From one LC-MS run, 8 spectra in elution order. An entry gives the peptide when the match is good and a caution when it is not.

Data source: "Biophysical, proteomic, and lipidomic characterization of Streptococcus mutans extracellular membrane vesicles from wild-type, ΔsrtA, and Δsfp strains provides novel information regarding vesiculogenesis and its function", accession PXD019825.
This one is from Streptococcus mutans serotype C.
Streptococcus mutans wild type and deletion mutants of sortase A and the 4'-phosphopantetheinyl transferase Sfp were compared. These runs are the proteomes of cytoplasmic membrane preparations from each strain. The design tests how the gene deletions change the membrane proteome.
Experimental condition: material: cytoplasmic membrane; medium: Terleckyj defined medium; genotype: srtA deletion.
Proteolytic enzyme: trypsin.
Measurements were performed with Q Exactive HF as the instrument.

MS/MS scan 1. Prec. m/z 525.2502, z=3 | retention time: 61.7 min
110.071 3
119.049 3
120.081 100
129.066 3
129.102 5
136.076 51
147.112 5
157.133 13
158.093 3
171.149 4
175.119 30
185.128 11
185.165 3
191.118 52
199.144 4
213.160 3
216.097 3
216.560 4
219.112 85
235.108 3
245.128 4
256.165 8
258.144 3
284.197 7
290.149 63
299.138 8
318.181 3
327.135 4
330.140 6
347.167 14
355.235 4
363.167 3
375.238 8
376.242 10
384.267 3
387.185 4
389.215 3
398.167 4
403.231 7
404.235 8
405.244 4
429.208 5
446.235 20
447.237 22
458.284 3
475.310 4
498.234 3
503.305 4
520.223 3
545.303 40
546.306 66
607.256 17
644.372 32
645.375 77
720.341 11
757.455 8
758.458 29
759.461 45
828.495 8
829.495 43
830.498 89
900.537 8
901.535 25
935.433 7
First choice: GAYYAISQLSDEEK (high)
Elemental formula: C69H104N16O26
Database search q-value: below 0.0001
Marked peaks:
129.066	b2
129.102	y1-H2O
136.076	Imm-Y
147.112	y1
258.144	y2-H2O
387.185	y3-H2O
520.223	y4
607.256	y5
720.341	y6
935.433	y8
Likely also present: FAALVVVGDR (2+, m/z 523.80): y1 175.119, b2 219.112, b3 290.149, y3 347.167, b4 403.231, y4 446.235, y5 545.303, y6 644.372, b8 757.455, y8 828.495

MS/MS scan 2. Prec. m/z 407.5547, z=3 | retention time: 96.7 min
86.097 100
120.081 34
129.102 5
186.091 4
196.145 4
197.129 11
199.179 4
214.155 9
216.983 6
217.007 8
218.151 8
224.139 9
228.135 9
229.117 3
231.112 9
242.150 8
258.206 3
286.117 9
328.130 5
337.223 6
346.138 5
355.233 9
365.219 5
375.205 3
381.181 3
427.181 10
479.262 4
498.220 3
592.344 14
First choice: ESLDAILNFAK (high)
Elemental formula: C55H89N13O18
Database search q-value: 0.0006
Marked peaks:
86.097	Imm-L/I
120.081	Imm-F
129.102	y1-H2O
218.151	y2
228.135	internal LN
229.117	internal LD
365.219	y3
375.205	internal LNF
427.181	b4-H2O
479.262	y4
498.220	b5-H2O
592.344	y5

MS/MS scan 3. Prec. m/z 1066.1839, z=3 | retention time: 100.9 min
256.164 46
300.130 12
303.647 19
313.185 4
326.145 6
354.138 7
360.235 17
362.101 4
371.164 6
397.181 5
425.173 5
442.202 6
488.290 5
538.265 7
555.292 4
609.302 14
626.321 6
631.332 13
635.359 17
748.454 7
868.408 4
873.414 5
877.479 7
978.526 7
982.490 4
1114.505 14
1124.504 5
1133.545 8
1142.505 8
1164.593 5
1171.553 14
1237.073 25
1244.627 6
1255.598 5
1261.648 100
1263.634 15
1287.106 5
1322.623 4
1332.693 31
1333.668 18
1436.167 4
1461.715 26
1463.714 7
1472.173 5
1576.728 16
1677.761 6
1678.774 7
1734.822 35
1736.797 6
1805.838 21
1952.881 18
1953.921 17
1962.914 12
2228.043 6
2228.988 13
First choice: ALAAGGNAVMLGSMFAGTDEAPGETEIFQGRK (very high)
Elemental formula: C137H218N38O46S2
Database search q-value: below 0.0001
Marked peaks:
256.164	b3
300.130	internal AGGN
313.185	internal LAAG
360.235	y3
488.290	y4
538.265	b7-NH3
555.292	b7
609.302	b8-NH3
626.321	b8
631.332	y11^2
635.359	y5
748.454	y6
877.479	y7
978.526	y8
1114.505	y21^2
1164.593	y10
1244.627	b14
1261.648	y11
1332.693	y12
1461.715	y13
1734.822	y16
1805.838	y17
2228.043	y21

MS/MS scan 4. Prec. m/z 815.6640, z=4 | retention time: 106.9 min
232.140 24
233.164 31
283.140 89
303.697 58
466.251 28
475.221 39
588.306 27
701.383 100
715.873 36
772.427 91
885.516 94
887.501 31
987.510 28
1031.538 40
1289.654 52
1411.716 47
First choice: AAGTAIFLTTHDMNEATLLC[Carbamidomethyl]DKLALLNEGR (low)
Marked peaks:
232.140	y2
283.140	b4-H2O
475.221	y4
588.306	y5
701.383	y6
772.427	y7
885.516	y8

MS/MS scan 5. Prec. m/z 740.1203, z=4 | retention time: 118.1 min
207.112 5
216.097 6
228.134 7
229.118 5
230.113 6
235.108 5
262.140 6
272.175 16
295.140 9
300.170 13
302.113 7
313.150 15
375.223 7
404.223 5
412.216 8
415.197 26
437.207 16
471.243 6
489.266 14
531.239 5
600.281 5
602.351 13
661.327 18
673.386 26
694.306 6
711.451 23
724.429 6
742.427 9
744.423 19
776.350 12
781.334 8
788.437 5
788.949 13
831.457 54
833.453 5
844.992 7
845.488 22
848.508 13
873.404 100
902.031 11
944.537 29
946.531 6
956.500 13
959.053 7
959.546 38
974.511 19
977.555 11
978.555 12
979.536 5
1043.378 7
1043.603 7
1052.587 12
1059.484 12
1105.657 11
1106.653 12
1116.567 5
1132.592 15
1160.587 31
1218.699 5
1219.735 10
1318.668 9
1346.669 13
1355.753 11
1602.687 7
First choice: GDKTEYSFDSGSTNLPSQVLSAALNLDK (high)
Elemental formula: C127H201N33O48
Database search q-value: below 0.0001
Marked peaks:
230.113	internal SAA
262.140	y2
295.140	internal PSQ-H2O
313.150	internal PSQ
375.223	y3
412.216	internal NLPS
489.266	y4
531.239	b5
602.351	y5
673.386	y6
694.306	b6
744.423	y7
781.334	b7
831.457	y8
833.453	y16-H2O^2
944.537	y9
1043.603	y10
1355.753	y13
1602.687	b15
Likely also present: DFRPLLMTWWPDQETQR (3+, m/z 740.36): y3 404.223, y5 661.327, b6 742.427, y6 776.350, y7 873.404, b8 974.511, y8 1059.484, b9 1160.587, b10 1346.669

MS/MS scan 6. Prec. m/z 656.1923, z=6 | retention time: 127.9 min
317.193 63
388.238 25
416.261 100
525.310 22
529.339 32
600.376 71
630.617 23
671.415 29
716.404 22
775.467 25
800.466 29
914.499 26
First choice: NKPLASDVNLKVVAQQTPGFVGADLENVLNEAALVAAR (low)
Marked peaks:
317.193	y3
416.261	y4
529.339	y5
600.376	y6
671.415	y7
716.404	b14-H2O^2
800.466	y8
914.499	y9

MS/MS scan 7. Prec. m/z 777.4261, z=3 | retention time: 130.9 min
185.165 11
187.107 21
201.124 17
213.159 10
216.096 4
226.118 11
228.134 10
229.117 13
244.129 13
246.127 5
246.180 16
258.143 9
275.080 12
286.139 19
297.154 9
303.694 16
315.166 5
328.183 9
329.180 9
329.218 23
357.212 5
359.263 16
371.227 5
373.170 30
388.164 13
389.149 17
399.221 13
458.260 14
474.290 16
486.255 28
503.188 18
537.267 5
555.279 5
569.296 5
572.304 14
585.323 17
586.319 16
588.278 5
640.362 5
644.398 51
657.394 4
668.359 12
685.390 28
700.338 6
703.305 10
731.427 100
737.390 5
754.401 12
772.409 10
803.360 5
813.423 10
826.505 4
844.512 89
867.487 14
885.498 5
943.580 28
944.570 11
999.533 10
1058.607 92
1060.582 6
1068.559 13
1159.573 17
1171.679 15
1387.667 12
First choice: VSGITNLSLNC[Carbamidomethyl]IDVLSGLDIVK (very high)
Elemental formula: C101H176N26O34S
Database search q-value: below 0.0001
Marked peaks:
185.165	internal VL-CO
187.107	b2
201.124	internal LS
213.159	internal VL
216.096	internal TN
226.118	b3-H2O
228.134	internal NL
229.117	internal ID
244.129	b3
246.180	y2
258.143	internal SGI
275.080	internal NC[Carbamidomethyl]
286.139	internal GLD
297.154	internal NLS-H2O
315.166	internal NLS
328.183	internal IDV
329.180	internal ITN
329.218	a4
357.212	b4
359.263	y3
371.227	internal LSGL
373.170	internal SGLD
388.164	internal LNC[Carbamidomethyl]
389.149	internal C[Carbamidomethyl]ID
399.221	internal GLDI
458.260	b5
474.290	y4
503.188	internal NC[Carbamidomethyl]ID
555.279	b6-NH3
572.304	b6
644.398	y6
657.394	a7
668.359	b7-NH3
685.390	b7
731.427	y7
754.401	b8-H2O
772.409	b8
826.505	y8-H2O
844.512	y8
867.487	b9-H2O
885.498	b9
943.580	y9
1058.607	y10
1159.573	b11
1171.679	y11

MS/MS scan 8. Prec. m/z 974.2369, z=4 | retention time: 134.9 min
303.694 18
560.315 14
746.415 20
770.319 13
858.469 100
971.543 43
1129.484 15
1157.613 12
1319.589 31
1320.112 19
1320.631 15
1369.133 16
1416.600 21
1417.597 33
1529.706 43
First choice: GMVDETHPTTFAELLQLSGLSHGTDVWLGNAQDLIK (low)
Marked peaks:
770.319	b7
858.469	y8
971.543	y9
1157.613	y10
1369.133	b26^2
1416.600	b13
1417.597	b13 M+1
1529.706	b14